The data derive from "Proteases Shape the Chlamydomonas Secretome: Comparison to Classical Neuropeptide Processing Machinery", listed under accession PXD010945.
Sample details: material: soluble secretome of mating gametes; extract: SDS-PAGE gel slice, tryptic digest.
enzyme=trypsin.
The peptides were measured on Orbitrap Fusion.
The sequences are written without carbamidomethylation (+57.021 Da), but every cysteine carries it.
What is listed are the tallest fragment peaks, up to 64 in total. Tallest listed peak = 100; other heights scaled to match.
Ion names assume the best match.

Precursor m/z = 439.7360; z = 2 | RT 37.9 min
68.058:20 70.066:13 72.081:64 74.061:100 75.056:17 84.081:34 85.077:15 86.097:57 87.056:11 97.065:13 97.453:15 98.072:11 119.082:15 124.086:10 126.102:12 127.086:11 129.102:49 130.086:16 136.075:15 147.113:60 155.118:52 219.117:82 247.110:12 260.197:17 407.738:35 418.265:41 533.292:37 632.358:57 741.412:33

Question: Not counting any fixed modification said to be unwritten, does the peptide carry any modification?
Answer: Yes: oxidation on M1.

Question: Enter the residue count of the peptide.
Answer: Its length is 8 residues.

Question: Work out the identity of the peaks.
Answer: y1 (147.11), y2 (260.20), y4 (418.27), y5 (533.29), y6 (632.36), b2 (247.11), y1-H2O (129.10), y1-NH3 (130.09), a2 (219.12), p-CH4SO++ (407.74), immonium V (72.08), immonium K-NH3 (84.08), immonium L/I (86.10)

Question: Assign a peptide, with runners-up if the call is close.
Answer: M[+15.9949]VVDSALK
Probability correct: 0.99